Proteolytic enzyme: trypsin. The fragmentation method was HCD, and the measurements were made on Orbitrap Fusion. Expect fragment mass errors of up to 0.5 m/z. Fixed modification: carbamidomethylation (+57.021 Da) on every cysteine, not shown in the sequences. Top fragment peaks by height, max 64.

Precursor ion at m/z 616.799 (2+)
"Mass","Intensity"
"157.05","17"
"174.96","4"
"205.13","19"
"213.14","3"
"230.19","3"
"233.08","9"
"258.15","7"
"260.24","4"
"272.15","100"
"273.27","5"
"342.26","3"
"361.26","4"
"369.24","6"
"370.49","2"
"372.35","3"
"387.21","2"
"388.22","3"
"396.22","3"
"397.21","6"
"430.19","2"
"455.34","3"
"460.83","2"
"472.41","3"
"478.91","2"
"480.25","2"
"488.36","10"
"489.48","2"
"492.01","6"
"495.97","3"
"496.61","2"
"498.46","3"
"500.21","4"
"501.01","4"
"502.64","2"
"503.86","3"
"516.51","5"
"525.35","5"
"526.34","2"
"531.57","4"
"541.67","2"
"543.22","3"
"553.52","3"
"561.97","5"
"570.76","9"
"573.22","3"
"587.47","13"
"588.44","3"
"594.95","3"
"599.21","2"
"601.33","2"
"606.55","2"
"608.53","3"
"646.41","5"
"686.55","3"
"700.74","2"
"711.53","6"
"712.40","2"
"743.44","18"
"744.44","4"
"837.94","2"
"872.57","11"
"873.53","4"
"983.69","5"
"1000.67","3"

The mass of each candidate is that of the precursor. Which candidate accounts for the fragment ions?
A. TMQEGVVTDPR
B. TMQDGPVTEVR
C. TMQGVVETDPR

Answer: A
For the b and y ions, the match counts are 14 for A, 8 for B and 9 for C.

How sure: very strong, 99%
Assignments: 157.05 is y1-H2O, 205.13 is a2, 233.08 is b2, 272.15 is y2, 361.26 is b3, 369.24 is y3-H2O, 387.21 is y3, 472.41 is b4-H2O, 488.36 is y4, 489.48 is y4 isotope, 587.47 is y5, 588.44 is y5 isotope, 646.41 is b6, 686.55 is y6, 743.44 is y7, 744.44 is y7 isotope, 872.57 is y8, 873.53 is y8 isotope, 1000.67 is y9